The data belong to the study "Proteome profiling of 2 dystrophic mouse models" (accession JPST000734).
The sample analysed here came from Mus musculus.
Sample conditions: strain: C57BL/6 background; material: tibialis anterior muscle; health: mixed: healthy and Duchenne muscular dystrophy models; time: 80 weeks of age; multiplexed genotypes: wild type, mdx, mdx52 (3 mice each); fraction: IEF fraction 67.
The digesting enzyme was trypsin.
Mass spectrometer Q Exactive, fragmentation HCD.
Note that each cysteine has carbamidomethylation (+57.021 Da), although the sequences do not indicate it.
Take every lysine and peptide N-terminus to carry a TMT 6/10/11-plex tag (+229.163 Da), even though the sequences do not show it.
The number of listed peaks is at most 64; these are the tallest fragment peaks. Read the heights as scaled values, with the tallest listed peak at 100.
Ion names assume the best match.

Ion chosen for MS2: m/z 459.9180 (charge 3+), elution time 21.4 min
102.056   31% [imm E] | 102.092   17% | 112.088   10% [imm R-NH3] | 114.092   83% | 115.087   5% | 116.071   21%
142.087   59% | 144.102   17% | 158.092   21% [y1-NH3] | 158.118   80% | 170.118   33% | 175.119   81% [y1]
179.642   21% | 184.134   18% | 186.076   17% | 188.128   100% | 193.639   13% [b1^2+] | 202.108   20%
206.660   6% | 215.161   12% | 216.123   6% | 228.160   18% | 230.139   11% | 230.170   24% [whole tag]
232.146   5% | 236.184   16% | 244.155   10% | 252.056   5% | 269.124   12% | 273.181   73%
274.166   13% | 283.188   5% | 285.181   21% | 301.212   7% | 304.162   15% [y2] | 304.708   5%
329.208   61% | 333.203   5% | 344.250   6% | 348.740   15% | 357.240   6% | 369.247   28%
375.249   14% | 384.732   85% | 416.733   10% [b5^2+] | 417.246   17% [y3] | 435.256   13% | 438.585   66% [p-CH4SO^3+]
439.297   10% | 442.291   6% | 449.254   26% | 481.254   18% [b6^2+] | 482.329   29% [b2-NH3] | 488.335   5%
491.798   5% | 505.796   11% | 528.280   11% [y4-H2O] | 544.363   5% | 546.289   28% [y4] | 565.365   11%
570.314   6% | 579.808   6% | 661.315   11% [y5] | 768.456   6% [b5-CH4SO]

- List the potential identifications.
  1. RLM[Oxidation]ADELER: 0.99

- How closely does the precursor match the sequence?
  The calculated m/z comes out at 459.9168, for an error of +2.7 ppm.